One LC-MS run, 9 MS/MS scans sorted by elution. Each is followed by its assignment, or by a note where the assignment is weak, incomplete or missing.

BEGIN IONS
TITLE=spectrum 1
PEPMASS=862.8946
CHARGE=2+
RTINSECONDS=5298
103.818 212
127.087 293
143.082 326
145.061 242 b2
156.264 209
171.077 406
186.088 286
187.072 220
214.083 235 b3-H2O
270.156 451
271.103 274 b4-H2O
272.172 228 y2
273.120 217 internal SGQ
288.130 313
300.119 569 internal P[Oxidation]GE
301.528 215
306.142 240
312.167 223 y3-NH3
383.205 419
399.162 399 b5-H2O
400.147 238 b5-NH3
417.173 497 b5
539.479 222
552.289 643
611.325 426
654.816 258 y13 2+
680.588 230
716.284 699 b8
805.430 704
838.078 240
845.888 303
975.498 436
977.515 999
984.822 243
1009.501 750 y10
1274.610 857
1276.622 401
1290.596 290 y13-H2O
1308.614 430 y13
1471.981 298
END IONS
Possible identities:
1. GSSGQP[Oxidation]GEP[Oxidation]GP[Oxidation]VGP[Oxidation]QGPR	35%

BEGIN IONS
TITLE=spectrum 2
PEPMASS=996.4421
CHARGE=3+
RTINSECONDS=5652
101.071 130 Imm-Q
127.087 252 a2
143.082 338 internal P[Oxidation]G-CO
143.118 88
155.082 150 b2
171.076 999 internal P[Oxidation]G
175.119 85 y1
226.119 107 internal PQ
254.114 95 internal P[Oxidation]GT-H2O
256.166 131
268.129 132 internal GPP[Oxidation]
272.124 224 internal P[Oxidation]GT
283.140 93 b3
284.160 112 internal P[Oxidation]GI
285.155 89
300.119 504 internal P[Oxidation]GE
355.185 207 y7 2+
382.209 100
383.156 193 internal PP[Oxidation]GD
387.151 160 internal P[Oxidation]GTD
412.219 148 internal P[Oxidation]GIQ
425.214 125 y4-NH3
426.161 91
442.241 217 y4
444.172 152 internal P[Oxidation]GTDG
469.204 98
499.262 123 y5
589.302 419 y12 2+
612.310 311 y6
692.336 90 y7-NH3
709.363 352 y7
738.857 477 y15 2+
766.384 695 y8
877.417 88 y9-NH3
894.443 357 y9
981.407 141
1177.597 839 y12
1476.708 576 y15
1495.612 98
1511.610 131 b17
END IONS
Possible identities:
1. GPQGPP[Oxidation]GDAGM[Oxidation]P[Oxidation]GTDGAP[Oxidation]GEP[Oxidation]GIQGPP[Oxidation]GPP[Oxidation]GR	20%
2. GPQGP[Oxidation]P[Oxidation]GDAGMP[Oxidation]GTDGAP[Oxidation]GEP[Oxidation]GIQGPP[Oxidation]GPP[Oxidation]GR	15%

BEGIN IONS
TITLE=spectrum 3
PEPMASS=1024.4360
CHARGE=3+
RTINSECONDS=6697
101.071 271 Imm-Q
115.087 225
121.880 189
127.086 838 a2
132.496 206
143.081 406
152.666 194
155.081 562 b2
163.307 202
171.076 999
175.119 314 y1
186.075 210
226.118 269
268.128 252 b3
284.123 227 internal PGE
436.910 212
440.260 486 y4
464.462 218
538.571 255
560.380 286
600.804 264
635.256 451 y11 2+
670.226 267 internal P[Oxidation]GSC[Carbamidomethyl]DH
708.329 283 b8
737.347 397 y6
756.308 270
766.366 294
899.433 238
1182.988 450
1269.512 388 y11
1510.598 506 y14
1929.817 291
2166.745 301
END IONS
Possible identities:
1. GPP[Oxidation]GPTGQP[Oxidation]GSPGEQGQP[Oxidation]GAP[Oxidation]GSC[Carbamidomethyl]DHC[Carbamidomethyl]PPAR	20%
2. GPP[Oxidation]GPTGQPGSP[Oxidation]GEQGQP[Oxidation]GAP[Oxidation]GSC[Carbamidomethyl]DHC[Carbamidomethyl]PPAR	20%

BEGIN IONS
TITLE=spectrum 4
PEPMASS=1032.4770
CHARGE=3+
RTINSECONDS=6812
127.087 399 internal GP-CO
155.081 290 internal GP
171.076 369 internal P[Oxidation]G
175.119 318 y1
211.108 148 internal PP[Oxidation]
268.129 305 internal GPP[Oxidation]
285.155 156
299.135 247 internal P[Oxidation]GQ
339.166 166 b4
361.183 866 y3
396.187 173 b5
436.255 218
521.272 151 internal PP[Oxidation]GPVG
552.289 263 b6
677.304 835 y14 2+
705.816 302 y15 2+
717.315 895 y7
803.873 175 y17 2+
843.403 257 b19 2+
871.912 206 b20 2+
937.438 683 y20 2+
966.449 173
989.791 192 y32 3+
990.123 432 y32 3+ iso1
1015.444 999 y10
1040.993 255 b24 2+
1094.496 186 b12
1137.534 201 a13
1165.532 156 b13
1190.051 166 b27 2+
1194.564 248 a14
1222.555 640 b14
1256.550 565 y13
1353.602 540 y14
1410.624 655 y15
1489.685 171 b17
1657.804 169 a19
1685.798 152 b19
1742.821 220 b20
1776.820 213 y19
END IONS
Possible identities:
1. AGPP[Oxidation]GRP[Oxidation]GNSGNAGPP[Oxidation]GPVGPP[Oxidation]GAP[Oxidation]GQP[Oxidation]GADGER	35%

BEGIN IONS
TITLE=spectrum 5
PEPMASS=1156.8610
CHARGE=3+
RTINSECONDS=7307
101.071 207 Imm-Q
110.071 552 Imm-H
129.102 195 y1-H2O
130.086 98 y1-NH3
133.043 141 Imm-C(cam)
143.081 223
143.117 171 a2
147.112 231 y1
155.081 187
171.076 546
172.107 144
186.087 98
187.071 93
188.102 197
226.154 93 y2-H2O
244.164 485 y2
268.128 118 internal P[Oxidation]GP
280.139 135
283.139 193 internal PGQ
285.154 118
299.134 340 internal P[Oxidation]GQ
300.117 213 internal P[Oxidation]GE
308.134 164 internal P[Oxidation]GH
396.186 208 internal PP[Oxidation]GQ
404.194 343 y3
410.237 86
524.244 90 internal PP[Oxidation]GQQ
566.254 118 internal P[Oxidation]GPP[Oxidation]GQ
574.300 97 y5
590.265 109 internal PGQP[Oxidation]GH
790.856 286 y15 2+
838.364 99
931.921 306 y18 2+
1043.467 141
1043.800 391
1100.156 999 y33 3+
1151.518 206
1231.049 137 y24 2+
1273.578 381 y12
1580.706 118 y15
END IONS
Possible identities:
1. GLP[Oxidation]GPP[Oxidation]GQQGSP[Oxidation]GEIGEPGQP[Oxidation]GHP[Oxidation]GQSGEQGIC[Carbamidomethyl]PK	30%

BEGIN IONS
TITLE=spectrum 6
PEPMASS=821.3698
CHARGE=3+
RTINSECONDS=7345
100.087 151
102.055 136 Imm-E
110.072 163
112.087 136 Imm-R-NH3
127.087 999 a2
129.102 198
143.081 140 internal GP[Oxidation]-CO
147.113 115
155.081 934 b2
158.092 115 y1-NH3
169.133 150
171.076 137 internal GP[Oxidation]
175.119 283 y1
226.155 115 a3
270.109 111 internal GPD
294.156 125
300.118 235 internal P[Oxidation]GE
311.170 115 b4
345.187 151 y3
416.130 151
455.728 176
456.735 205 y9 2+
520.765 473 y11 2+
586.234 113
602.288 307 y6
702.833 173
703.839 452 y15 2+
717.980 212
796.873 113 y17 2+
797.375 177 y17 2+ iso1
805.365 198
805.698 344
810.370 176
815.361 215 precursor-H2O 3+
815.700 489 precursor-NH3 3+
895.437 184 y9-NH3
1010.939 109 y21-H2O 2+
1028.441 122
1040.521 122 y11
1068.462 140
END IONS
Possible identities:
1. GPVGP[Oxidation]P[Oxidation]GEM[Oxidation]GEPGPDGAPGRP[Oxidation]GSP[Oxidation]GR	25%
2. GP[Oxidation]VGPP[Oxidation]GEM[Oxidation]GEPGPDGAPGRP[Oxidation]GSP[Oxidation]GR	5%

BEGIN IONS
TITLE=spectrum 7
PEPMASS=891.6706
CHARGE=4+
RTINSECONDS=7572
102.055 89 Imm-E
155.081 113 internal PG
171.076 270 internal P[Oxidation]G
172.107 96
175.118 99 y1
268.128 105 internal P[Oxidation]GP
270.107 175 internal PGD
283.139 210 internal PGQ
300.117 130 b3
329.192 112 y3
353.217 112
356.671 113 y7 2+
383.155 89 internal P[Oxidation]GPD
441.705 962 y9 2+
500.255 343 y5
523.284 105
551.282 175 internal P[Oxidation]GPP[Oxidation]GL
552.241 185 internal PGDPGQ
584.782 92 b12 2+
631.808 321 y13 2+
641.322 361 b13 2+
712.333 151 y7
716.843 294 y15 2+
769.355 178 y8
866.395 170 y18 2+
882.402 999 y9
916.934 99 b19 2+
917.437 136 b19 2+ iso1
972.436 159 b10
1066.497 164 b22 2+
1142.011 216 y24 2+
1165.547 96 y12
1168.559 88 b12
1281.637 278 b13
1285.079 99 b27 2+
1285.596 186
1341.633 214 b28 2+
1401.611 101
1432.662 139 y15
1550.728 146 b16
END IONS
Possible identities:
1. GEP[Oxidation]GRP[Oxidation]ASSTPVLPGDPGQP[Oxidation]GEP[Oxidation]GPP[Oxidation]GLP[Oxidation]GPDGNPGR	30%

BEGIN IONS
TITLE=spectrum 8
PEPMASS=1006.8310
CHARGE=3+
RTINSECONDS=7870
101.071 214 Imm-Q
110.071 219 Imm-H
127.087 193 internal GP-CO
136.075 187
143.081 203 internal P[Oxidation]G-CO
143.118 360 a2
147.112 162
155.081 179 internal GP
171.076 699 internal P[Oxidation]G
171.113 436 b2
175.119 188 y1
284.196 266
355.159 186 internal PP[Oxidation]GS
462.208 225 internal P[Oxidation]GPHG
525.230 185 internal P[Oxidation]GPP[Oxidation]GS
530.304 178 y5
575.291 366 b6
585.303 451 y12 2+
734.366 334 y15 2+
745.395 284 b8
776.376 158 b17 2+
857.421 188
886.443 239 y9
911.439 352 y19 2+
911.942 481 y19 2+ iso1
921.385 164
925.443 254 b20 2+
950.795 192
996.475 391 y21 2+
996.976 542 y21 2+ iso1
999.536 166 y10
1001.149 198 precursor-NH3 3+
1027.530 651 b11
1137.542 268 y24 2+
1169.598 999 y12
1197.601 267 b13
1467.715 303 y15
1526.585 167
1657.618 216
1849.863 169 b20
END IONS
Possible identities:
1. GLP[Oxidation]GPHGLPGQP[Oxidation]GPP[Oxidation]GSP[Oxidation]GQP[Oxidation]GLGGNQGLQGR	35%

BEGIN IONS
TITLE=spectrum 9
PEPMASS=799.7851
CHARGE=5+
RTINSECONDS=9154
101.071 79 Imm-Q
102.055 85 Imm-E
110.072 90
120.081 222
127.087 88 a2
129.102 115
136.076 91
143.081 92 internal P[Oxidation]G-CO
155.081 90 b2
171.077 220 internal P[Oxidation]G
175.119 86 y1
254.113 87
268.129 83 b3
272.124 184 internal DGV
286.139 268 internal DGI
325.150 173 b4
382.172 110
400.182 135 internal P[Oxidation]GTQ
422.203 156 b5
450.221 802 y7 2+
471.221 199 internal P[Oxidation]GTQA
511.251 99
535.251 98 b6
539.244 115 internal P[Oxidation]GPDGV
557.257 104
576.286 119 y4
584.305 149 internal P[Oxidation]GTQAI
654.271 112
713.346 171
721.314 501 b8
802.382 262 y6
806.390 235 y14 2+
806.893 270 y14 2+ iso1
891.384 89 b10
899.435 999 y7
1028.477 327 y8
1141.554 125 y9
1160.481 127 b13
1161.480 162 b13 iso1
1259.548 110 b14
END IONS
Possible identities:
1. GPP[Oxidation]GPP[Oxidation]GEP[Oxidation]GPDGVDGIDGVIGDIGLP[Oxidation]GTQAIEPPEWSQR	35%

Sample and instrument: Organism(s): Brugia malayi. Sample conditions: material: whole worms; time: adult male; treatment: PNGase F deglycosylation in 18O water; extract: total tryptic peptides (no enrichment). Protease: trypsin. The experiment used Q Exactive as its mass spectrometer.